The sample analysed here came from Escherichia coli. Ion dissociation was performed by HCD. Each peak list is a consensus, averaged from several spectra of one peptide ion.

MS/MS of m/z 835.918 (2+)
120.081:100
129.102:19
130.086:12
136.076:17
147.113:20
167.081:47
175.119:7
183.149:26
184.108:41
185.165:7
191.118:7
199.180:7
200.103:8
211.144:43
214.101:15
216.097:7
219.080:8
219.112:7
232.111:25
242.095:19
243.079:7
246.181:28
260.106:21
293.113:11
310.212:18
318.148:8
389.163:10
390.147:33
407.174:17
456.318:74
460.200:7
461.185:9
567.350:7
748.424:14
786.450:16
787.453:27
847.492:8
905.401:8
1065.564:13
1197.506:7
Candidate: QMFAQSMVYEPLVK
Match probability: 0.99
Modified residues: none
Chemical formula: C76H119N17O21S2
Calculated mass: 1669.8208 Da
Stretches of unproven order: Q1-M2, A4-Q5, S6-M7, Y9-E10, P11-L12
Peak assignments:
120.081 imm. F
129.102 y1-H2O
130.086 y1-NH3
136.076 imm. Y
147.113 y1
183.149 int(PL-CO)
191.118 int(FA-CO)
200.103 int(AQ)
211.144 int(PL)
216.097 int(QS)
219.080 int(SM)
219.112 int(FA)
232.111 a2
242.095 b2-H2O
243.079 b2-NH3
246.181 y2
260.106 b2
293.113 int(YE)
310.212 int(PLV)
318.148 int(SMV)
389.163 b3-H2O
390.147 b3-NH3
407.174 b3
456.318 y4
460.200 b4-H2O
461.185 b4-NH3
567.350 y5-H2O
748.424 y6
847.492 y7
905.401 b8-H2O
1065.564 y9
1197.506 b10-H2O